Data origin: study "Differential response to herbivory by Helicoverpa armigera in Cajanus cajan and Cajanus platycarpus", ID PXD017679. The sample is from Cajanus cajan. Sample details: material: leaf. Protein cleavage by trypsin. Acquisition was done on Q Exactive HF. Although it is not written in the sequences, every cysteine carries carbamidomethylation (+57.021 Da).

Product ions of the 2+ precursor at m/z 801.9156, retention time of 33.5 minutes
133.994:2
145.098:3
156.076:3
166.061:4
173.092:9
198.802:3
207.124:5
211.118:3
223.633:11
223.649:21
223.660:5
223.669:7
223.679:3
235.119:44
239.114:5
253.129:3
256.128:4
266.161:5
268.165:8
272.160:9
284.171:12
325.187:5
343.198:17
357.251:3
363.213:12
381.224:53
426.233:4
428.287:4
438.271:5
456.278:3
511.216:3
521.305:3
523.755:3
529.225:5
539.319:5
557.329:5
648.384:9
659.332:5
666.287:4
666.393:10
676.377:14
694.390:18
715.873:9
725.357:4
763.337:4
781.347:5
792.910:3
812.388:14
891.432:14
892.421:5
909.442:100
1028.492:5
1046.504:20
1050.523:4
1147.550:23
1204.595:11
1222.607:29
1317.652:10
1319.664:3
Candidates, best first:
- ATLGLTHPSNTEPHK [0.99]
Calculated mass: 1601.8162 Da | Matched intensity: 83% | Precursor neutral mass: 1601.817 Da | Stretches of unproven order: A1-T2, N10-E12, H14-K15
Fragment matches:
- y8, 909.44
- y3, 381.22
- HP internal, 235.12
- b12, 1222.61
- y10, 1147.55
- y9, 1046.50
- b7, 694.39
- b4, 343.20
- y8-H2O, 891.43
- b7-H2O, 676.38
- y7, 812.39
- y2, 284.17
- y3-H2O, 363.21
- b12-H2O, 1204.60
- a7, 666.39
- y12, 1317.65
- TLG internal, 272.16
- y13²⁺, 715.87
- b2, 173.09
- b3-H2O, 268.17
- y12²⁺, 659.33
- TH internal, 239.11
- b6-H2O, 539.32
- y2-H2O, 266.16
- b5-H2O, 438.27
- y9-H2O, 1028.49
- HP-CO internal, 207.12
- b6, 557.33
- b4-H2O, 325.19
- y8-NH3, 892.42
- PSNTE internal, 529.23
- y6, 725.36
- a5, 428.29
- precursor-H2O²⁺, 792.91
- b13, 1319.66
- y9²⁺, 523.76
- TH-CO internal, 211.12
- b5, 456.28
- a2, 145.10